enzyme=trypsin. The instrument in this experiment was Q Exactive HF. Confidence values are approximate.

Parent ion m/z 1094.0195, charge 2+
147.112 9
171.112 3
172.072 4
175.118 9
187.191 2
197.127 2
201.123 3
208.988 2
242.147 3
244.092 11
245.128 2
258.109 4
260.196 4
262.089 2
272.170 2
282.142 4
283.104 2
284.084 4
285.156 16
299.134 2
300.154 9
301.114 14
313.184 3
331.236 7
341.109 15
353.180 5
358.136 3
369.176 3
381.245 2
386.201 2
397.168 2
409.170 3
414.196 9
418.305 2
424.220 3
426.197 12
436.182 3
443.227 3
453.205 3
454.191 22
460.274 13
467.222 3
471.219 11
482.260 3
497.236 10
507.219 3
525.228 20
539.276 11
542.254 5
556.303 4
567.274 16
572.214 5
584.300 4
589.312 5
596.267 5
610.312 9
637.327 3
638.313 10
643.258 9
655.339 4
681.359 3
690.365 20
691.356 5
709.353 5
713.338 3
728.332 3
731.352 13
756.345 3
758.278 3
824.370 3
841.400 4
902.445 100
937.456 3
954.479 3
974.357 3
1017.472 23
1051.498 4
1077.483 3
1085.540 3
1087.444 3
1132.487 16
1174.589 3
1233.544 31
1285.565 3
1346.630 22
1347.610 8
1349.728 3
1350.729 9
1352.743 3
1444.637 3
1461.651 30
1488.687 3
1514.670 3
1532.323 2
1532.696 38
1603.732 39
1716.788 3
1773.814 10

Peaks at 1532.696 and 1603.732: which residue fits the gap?
Delta = 71.036; match: alanine (A) (residue mass 71.037).

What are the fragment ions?
ion	m/z
y1 +K	147.112
y2 +L	260.196
y3 +A	331.236
y4 +E	460.274
y5 +E	589.312
y6 +T	690.365
y8 +PD	902.445
y9 +D	1017.472
y10 +D	1132.487
y11 +T	1233.544
y12 +L	1346.630
y13 +D	1461.651
y14 +A	1532.696
y15 +A	1603.732
y16 +L	1716.788
y17 +G	1773.814
b2 +IG	171.112
b3 +N	285.156
b4 +E	414.196
b5 +G	471.219
b6 +L	584.300
b7 +A	655.339
b9 +AD	841.400
b10 +L	954.479
b13 +TDD	1285.565
y13-NH3	1444.637
y14-H2O	1514.670
b4-NH3	397.168
b5-H2O	453.205
b5-NH3	454.191
b6-NH3	567.274
b7-H2O	637.327
b7-NH3	638.313
b8-NH3	709.353
b9-NH3	824.370
b10-NH3	937.456
a4	386.201
a6	556.303
int. GN	172.072
int. GLA	242.147
int. NE	244.092
int. AAD	258.109
int. EGL-H2O	282.142
int. GNE-H2O	283.104
int. EGL	300.154
int. GNE	301.114
int. GLAA	313.184
int. GNEG	358.136
int. PDTEE	572.214
int. PDTEEA	643.258

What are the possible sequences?
IGNEGLAADLTDDPDTEEALK
Probability correct: 99%
Lower-ranked matches: none in contention

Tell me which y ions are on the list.
y1, y2, y3, y4, y5, y6, y8, y9, y10, y11, y12, y13, y14, y15, y16 and y17.